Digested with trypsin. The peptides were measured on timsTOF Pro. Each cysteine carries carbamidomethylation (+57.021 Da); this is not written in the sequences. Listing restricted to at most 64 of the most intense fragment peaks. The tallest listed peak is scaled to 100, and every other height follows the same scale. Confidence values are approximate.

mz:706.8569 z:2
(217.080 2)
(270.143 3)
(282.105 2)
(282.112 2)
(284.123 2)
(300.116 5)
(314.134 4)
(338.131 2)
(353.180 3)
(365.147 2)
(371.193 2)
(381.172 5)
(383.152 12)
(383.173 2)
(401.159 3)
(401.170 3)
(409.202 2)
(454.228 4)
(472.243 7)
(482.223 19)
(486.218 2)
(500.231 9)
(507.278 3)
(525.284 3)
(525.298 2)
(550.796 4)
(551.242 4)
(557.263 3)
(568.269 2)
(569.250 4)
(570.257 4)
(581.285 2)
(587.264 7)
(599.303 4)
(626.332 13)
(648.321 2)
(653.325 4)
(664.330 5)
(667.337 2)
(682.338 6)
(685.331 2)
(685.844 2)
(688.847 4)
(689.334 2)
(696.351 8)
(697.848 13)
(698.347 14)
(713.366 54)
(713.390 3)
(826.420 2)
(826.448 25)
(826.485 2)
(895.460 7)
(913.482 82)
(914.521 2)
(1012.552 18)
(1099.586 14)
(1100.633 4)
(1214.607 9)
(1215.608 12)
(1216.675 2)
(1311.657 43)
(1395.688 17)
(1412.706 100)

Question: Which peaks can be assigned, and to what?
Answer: 1412.706 -> p; 913.482 -> y(8); 713.366 -> y(6); 1311.657 -> y(12); 826.448 -> y(7); 482.223 -> b(5)-H2O; 1012.552 -> y(9); 698.347 -> p-NH3 2+; 1099.586 -> y(10); 626.332 -> y(5); 697.848 -> p-H2O 2+; 383.152 -> b(4)-H2O; 1215.608 -> y(11) isotope; 1214.607 -> y(11); 500.231 -> b(5); 895.460 -> y(8)-H2O; 587.264 -> b(6); 682.338 -> b(7)-H2O; 300.116 -> internal-PDS; 314.134 -> b(3); 599.303 -> internal-PDSVSI; 569.250 -> b(6)-H2O; 401.170 -> b(4); 525.284 -> y(4); 507.278 -> y(4)-H2O; 282.105 -> internal-PDS-H2O; 486.218 -> internal-PDSVS

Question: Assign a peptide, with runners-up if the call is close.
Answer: TPDSVSISTVNHR [99%]